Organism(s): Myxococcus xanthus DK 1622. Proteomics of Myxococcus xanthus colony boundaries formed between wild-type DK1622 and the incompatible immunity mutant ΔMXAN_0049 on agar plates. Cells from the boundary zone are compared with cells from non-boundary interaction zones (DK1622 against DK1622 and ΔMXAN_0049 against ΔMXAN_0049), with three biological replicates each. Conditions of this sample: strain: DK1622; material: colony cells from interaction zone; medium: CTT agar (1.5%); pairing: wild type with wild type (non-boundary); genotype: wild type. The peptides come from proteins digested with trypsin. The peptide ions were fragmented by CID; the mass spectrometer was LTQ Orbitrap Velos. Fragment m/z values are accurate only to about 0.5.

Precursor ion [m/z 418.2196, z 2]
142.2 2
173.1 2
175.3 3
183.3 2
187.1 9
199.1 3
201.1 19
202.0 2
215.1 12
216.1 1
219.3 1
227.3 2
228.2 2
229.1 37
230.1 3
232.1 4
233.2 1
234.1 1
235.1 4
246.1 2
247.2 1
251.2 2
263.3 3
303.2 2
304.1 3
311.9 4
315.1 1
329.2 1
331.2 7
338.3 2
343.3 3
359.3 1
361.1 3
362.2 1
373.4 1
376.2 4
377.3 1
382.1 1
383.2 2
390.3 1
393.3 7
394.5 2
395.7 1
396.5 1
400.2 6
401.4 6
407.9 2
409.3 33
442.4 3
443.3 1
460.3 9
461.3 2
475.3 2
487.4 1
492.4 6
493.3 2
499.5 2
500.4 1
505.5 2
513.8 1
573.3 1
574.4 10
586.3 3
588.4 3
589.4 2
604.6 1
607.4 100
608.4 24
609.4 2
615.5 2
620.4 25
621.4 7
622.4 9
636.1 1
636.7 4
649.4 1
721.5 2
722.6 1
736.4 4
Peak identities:
175.3  y1
201.1  a2
215.1  y2-NH3
229.1  b2
232.1  y2
304.1  y5 2+
331.2  y3
376.2  b3
377.3  b3 M+1
409.3  precursor-H2O 2+
460.3  y4
461.3  y4 M+1
586.3  b5-H2O
607.4  y5
608.4  y5 M+1
736.4  y6
First choice: VEFEVGR (very strong)
PTMs: none
Molecular formula: C37H58N10O12
Matched intensity: 59%
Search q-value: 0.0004
Source protein: Cold-shock protein CspC (cspC, Q1DEI3)
Protein positions: 48-54